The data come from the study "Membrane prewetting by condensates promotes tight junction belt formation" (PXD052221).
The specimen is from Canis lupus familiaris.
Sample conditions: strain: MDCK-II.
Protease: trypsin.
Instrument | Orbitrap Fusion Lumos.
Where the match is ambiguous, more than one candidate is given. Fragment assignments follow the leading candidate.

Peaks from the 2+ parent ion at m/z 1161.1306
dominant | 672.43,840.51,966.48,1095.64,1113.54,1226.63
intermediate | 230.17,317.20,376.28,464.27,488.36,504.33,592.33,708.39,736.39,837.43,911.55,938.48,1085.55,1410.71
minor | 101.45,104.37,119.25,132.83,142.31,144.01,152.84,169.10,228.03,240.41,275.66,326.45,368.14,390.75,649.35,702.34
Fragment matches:
y_1 376.28
y_2 504.33
y_4 672.43
y_6 840.51
y_7 911.55
y_9 1095.64
b_1 317.20
b_2 464.27
b_3 592.33
b_4 649.35
b_5 736.39
b_6 837.43
b_7 966.48
b_8 1113.54
b_9 1226.63
b_11 1410.71
a_5 708.39
a_7 938.48
a_8 1085.55
internal-AP 169.10
cleaved tag 230.17
Suggested sequence: (+229.16)-SFQGSTEFLPSAPAPAQK(+229.16)
ID confidence: 0.99
Modified residues: a TMT 6/10/11-plex tag on the N-terminus and a TMT 6/10/11-plex tag on K18 | Precursor mass error: -0.1 ppm | Intensity explained: 86% | Precursor neutral mass: 2320.247 Da